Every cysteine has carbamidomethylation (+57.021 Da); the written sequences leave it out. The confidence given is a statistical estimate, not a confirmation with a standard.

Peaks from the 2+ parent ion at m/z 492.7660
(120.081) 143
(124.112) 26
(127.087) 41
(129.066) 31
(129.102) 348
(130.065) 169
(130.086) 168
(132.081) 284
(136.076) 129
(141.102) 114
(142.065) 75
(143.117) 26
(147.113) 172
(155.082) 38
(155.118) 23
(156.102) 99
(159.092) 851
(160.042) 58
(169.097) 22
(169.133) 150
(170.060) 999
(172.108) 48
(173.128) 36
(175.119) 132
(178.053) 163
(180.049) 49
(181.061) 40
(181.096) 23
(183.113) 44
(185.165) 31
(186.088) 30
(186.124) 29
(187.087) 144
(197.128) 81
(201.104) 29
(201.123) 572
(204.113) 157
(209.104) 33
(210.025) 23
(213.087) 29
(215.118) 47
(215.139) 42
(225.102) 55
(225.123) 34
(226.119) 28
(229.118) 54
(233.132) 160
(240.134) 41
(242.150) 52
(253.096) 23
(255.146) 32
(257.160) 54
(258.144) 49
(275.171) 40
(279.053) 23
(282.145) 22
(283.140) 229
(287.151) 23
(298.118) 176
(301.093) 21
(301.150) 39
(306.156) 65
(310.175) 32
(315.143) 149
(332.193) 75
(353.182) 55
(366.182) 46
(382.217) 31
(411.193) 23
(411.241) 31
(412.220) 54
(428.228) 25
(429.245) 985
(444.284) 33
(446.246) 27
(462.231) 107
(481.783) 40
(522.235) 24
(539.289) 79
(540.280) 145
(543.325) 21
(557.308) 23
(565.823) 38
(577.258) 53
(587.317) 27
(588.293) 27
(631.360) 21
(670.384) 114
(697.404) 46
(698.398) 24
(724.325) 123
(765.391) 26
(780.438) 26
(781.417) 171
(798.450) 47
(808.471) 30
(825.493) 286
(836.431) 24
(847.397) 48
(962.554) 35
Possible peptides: {"WQIQPGQK": 0.99}
Formula: C45H69N13O12
Calculated mass: 983.5189 Da
Matched intensity: 38%
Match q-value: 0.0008
Order taken from the database: none
What each peak is:
ion	m/z
y1	147.113
y2	275.171
y3	332.193
y4	429.245
y5	557.308
y6	670.384
y7	798.450
b2	315.143
b3	428.228
y1-H2O	129.102
y1-NH3	130.086
y2-H2O	257.160
y2-NH3	258.144
y4-NH3	412.220
y5-NH3	540.280
y7-NH3	781.417
b2-NH3	298.118
a2	287.151
int QPG	283.140
immonium W	159.092

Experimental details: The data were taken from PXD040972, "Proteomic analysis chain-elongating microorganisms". enzyme=trypsin. Fragmentation by HCD; spectra measured on Q Exactive.